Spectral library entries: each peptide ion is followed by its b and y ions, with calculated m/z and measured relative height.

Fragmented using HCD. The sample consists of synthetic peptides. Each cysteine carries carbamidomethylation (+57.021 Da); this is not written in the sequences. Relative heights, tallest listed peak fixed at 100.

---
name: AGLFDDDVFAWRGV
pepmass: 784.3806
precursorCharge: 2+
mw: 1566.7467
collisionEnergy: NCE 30
mzs: [129.066, 242.150, 331.209, 389.218, 504.245, 517.288, 588.325, 619.272, 663.809, 697.330, 734.299, 735.394, 833.368, 834.462, 949.489, 980.436, 1064.516, 1179.543, 1326.611]
intensities: [2, 52, 31, 7, 6, 41, 58, 5, 3, 1, 8, 100, 5, 35, 31, 1, 41, 87, 45]
ion: ["b2", "b3", "y3", "b4", "b5", "y4", "y5", "b6", "y11++", "b12++", "b7", "y6", "b8", "y7", "y8", "b9", "y9", "y10", "y11"]

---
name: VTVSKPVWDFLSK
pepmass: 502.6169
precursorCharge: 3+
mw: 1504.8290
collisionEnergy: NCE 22
mzs: [147.113, 201.123, 234.145, 247.652, 300.192, 305.166, 306.689, 347.229, 356.224, 387.224, 398.205, 449.263, 494.297, 496.266, 506.777, 515.319, 560.313, 580.311, 603.830, 609.324, 612.372, 636.853, 653.364, 680.369, 703.888, 711.440, 795.404, 894.472, 897.519, 991.525, 1012.546, 1119.620, 1159.615, 1206.652]
intensities: [1, 35, 1, 1, 1, 1, 1, 1, 1, 1, 1, 1, 2, 2, 1, 1, 4, 1, 19, 2, 1, 1, 100, 1, 58, 1, 2, 1, 1, 6, 1, 1, 1, 1]
ion: ["y1", "b2", "y2", "y4++", "b3", "y5++", "b6++", "y3", "b7++", "b4", "y6++", "b8++", "y4", "y8++", "b9++", "b5", "y9++", "b10++", "y10++", "y5", "b6", "b11++", "y11++", "b12++", "y12++", "b7", "y6", "y7", "b8", "y8", "b9", "y9", "b10", "y10"]

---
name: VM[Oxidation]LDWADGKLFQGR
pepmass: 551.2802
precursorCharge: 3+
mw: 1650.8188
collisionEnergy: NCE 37
mzs: [175.119, 232.140, 247.111, 360.195, 360.199, 374.727, 403.238, 460.751, 475.222, 496.270, 507.267, 589.309, 620.352, 646.821, 646.823, 703.365, 739.361, 748.446, 776.882, 805.468, 920.495, 991.532, 1177.611, 1292.634, 1292.638]
intensities: [21, 20, 43, 32, 32, 4, 21, 11, 5, 16, 86, 27, 100, 22, 22, 9, 3, 12, 4, 65, 52, 50, 12, 9, 9]
ion: ["y1", "y2", "b2", "b3", "y3", "y6++", "y7++", "y8++", "b4", "y9++", "y4", "y10++", "y5", "b11++", "y11++", "y12++", "b13++", "y6", "y13++", "y7", "y8", "y9", "y10", "b11", "y11"]

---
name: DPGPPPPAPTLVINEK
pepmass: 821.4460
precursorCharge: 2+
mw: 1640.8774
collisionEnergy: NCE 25
mzs: [147.113, 213.087, 270.108, 276.155, 367.161, 390.198, 464.214, 503.282, 589.843, 602.351, 638.369, 686.895, 715.406, 729.357, 913.535, 984.572, 1139.609, 1178.678, 1252.694, 1275.731, 1372.783, 1429.805]
intensities: [4, 5, 6, 3, 24, 7, 10, 7, 12, 3, 43, 100, 72, 6, 9, 1, 4, 25, 3, 29, 2, 1]
ion: ["y1", "b2", "b3", "y2", "b4", "y3", "b5", "y4", "y11++", "y5", "y12++", "y13++", "y14++", "b8", "y8", "y9", "b12", "y11", "b13", "y12", "y13", "y14"]

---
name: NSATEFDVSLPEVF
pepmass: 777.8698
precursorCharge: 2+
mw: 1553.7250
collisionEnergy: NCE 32
mzs: [166.086, 202.082, 265.155, 273.119, 374.167, 394.197, 491.250, 503.210, 604.334, 650.278, 765.305, 864.373, 951.405, 1064.490]
intensities: [43, 26, 44, 20, 13, 3, 100, 13, 8, 15, 19, 13, 8, 5]
ion: ["y1", "b2", "y2", "b3", "b4", "y3", "y4", "b5", "y5", "b6", "b7", "b8", "b9", "b10"]

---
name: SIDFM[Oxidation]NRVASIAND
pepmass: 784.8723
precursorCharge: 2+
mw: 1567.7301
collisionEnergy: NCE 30
mzs: [134.045, 201.123, 248.088, 316.150, 319.125, 432.209, 440.703, 463.219, 490.237, 519.241, 525.755, 569.271, 625.814, 661.332, 845.448, 880.398, 959.490, 979.467, 1050.504, 1106.526, 1137.536, 1250.620, 1253.594, 1321.657, 1368.621]
intensities: [5, 57, 100, 31, 62, 10, 5, 6, 7, 7, 15, 25, 5, 5, 5, 18, 18, 26, 70, 7, 70, 60, 10, 62, 20]
ion: ["y1", "b2", "y2", "b3", "y3", "y4", "b7++", "b4", "b8++", "y5", "b9++", "b10++", "b11++", "b12++", "y8", "b7", "y9", "b8", "b9", "y10", "b10", "b11", "y11", "b12", "y12"]

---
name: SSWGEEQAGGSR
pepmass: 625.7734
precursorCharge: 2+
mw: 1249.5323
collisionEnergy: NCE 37
mzs: [175.119, 319.172, 376.194, 447.231, 575.290, 704.332, 833.375, 890.396, 1076.476]
intensities: [19, 10, 32, 31, 29, 39, 20, 100, 13]
ion: ["y1", "y3", "y4", "y5", "y6", "y7", "y8", "y9", "y10"]